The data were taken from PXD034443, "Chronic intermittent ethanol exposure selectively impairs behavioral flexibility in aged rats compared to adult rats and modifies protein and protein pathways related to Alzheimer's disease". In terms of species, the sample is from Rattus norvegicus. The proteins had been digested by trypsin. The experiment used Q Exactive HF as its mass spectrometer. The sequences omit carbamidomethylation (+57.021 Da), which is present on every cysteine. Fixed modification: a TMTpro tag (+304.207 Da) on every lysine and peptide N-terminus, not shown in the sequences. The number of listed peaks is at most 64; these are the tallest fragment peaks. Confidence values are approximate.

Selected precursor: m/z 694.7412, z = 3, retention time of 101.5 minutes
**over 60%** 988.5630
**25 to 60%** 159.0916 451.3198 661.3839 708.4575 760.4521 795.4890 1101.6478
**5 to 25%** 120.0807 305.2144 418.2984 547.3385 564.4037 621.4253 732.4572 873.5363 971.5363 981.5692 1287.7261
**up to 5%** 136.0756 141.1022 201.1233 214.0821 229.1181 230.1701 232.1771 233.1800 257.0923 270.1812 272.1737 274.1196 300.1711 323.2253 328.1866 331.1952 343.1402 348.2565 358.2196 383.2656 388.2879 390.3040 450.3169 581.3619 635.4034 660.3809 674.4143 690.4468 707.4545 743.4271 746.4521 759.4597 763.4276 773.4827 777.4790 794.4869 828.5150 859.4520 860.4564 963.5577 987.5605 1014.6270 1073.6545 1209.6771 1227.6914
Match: LENVLDIWSSGLK 0.99
Formula: C83[13C]14H158N18[15N]4O27 | Theoretical neutral mass: 2081.2018 Da | Backbone bonds with an ion: 12 of 12 | Measured neutral mass: 2081.202 Da
Identified fragments:
159.0916: immonium W
201.1233: int. LD-CO
229.1181: int. LD
272.1737: int. IW-CO
274.1196: int. WS
300.1711: int. IW
305.2144: intact tag
328.1866: int. VLD
390.3040: a_1
418.2984: b_1
451.3198: y_1
547.3385: b_2
564.4037: y_2
621.4253: y_3
661.3839: b_3
690.4468: y_4-H2O
708.4575: y_4
732.4572: a_4
743.4271: b_4-NH3
760.4521: b_4
777.4790: y_5-H2O
795.4890: y_5
873.5363: b_5
963.5577: y_6-H2O
971.5363: b_6-NH3
981.5692: y_6
988.5630: b_6
1073.6545: a_7
1101.6478: b_7
1209.6771: y_8
1287.7261: b_8